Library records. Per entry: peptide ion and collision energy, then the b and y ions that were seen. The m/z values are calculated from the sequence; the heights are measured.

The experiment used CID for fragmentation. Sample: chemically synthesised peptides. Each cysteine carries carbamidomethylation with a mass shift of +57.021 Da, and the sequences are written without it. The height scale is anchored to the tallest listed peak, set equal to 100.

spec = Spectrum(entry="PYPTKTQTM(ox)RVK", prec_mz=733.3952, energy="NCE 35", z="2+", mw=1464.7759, mz=[261.123, 504.287, 587.319, 603.337, 610.808, 650.365, 660.342, 684.869, 778.424, 816.425, 879.472, 1007.567, 1108.614, 1205.667], RelativeIntensity=[3, 1, 3, 100, 3, 3, 13, 27, 3, 3, 8, 1, 1, 10], assignment=["b2", "y8++", "b5", "y10++", "b10++", "y5", "b11++", "y11++", "y6", "b7", "y7", "y8", "y9", "y10"])

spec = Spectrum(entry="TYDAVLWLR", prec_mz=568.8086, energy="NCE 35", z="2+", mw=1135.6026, mz=[175.119, 265.118, 288.203, 379.240, 380.145, 436.753, 451.182, 474.282, 518.285, 550.251, 587.366, 663.335, 686.435, 757.472, 849.414, 872.499, 962.498], RelativeIntensity=[7, 4, 5, 2, 5, 46, 6, 12, 3, 100, 13, 5, 7, 5, 2, 11, 4], assignment=["y1", "b2", "y2", "y6++", "b3", "y7++", "b4", "y3", "y8++", "b5", "y4", "b6", "y5", "y6", "b7", "y7", "b8"])

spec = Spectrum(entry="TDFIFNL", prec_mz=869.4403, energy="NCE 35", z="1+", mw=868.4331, mz=[364.150, 393.213, 477.234, 506.297, 624.303, 653.366, 738.346], RelativeIntensity=[39, 20, 63, 17, 100, 19, 100], assignment=["b3", "y3", "b4", "y4", "b5", "y5", "b6"])

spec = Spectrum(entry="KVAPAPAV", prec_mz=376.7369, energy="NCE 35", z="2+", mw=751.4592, mz=[118.086, 189.123, 228.171, 282.679, 286.176, 299.208, 318.197, 357.213, 396.261, 454.266, 467.298, 525.303, 564.350, 624.372, 635.388], RelativeIntensity=[35, 17, 6, 30, 71, 39, 78, 3, 2, 45, 87, 10, 4, 2, 100], assignment=["y1", "y2", "b2", "b6++", "y3", "b3", "b7++", "y4", "b4", "y5", "b5", "y6", "b6", "y7", "b7"])

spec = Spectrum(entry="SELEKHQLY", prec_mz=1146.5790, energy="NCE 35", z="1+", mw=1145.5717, mz=[459.209, 560.283, 587.304, 688.378, 724.362, 817.420, 852.421, 930.504, 965.505], RelativeIntensity=[2, 17, 1, 9, 2, 5, 43, 11, 100], assignment=["b4", "y4", "b5", "y5", "b6", "y6", "b7", "y7", "b8"])

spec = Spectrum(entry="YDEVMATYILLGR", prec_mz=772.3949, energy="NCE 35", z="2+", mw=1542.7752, mz=[232.140, 279.098, 345.224, 408.140, 458.309, 507.209, 568.828, 571.393, 633.350, 638.249, 709.286, 734.456, 810.334, 835.504, 906.541, 973.397, 1037.581, 1086.481, 1136.650, 1199.565, 1265.692, 1312.649, 1369.671, 1380.719], RelativeIntensity=[16, 14, 34, 20, 45, 28, 2, 36, 3, 26, 23, 52, 12, 57, 85, 14, 100, 22, 17, 29, 9, 37, 7, 2], assignment=["y2", "b2", "y3", "b3", "y4", "b4", "y10++", "y5", "y11++", "b5", "b6", "y6", "b7", "y7", "y8", "b8", "y9", "b9", "y10", "b10", "y11", "b11", "b12", "y12"])